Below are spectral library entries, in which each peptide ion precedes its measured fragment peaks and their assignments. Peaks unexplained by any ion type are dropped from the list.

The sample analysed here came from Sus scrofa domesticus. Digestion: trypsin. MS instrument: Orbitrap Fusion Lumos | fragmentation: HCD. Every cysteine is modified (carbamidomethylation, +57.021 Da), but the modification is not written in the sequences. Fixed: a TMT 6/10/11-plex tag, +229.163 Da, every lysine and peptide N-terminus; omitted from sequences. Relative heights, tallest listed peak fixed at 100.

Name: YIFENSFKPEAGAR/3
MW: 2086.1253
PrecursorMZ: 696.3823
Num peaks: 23
120.081 11 imm. F
136.075 11 imm. Y
158.092 9 y1-NH3
175.119 23 y1
230.170 100 tag ion
286.151 4 y3-NH3
298.139 7 internal PEA
357.188 5 y4-NH3
365.239 17 a1
374.214 24 y4
393.234 38 b1
478.323 7 a2
506.318 23 b2
583.283 6 y6-NH3
600.309 26 y6
625.392 4 a3
653.387 11 b3
744.417 4 b8++
754.433 4 a4
782.428 17 b4
896.472 10 b5
983.503 6 b6
1130.568 6 b7
Estimated confidence: near certain

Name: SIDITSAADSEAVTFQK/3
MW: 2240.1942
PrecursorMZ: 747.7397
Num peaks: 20
120.081 14 imm. F
230.170 97 tag ion
317.202 8 b1
376.276 76 y1
430.286 9 b2
487.308 15 y2-NH3
504.334 52 y2
545.313 100 b3
651.403 41 y3
658.397 54 b4
741.434 16 b5-H2O
752.450 51 y4
759.445 44 b5
828.466 49 b6-H2O
846.477 32 b6
851.519 15 y5
899.503 17 b7-H2O
917.514 26 b7
988.550 15 b8
1103.577 21 b9
Estimated confidence: near certain

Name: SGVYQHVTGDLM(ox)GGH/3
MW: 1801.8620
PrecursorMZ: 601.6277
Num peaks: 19
110.071 47 imm. H
136.076 13 imm. Y
156.077 24 y1
213.098 9 y2
230.170 100 tag ion
270.120 10 y3
274.103 5 internal TGD
314.135 5 y6-H2O++
353.157 9 y4-CH4SO
374.224 12 b2
445.298 17 a3
451.240 10 b6++
466.241 5 y5-CH4SO
473.292 49 b3
608.361 8 a4
636.355 38 b4
736.418 12 a5
739.336 7 y8-CH4SO
764.413 57 b5
Estimated confidence: near certain